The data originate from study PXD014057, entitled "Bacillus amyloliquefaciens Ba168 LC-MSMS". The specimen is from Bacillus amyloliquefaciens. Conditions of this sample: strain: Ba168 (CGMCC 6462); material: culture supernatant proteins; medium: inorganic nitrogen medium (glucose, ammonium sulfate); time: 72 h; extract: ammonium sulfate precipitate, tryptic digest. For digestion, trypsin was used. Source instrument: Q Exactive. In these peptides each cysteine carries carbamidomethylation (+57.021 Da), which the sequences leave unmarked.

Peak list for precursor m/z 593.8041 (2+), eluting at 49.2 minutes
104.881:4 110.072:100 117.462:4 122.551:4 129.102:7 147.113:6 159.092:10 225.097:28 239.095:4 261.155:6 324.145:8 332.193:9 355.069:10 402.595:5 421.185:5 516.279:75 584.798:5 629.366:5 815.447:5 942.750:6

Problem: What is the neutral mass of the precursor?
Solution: Take the m/z, subtract 1.00728, multiply what remains by 2, and you get 1185.594 Da.

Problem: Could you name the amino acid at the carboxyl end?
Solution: Lysine, symbol K.

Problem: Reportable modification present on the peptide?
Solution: No, none.

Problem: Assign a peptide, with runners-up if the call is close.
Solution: HSFWIPSAGGK (high, 99%)

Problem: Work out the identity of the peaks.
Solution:
110.072,Imm-H
129.102,y1-H2O
147.113,y1
159.092,Imm-W
225.097,b2
261.155,y3
332.193,y4
421.185,int(SFW)
516.279,y6
584.798,p-H2O^2+
629.366,y7
815.447,y8

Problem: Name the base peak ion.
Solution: It is Imm-H at m/z 110.072: the immonium ion of histidine.

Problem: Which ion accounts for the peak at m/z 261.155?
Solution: For m/z 261.155, the assignment is y3: the last 3 residues (GGK), charge 1+.

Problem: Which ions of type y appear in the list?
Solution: y1, y3, y4, y6, y7 and y8.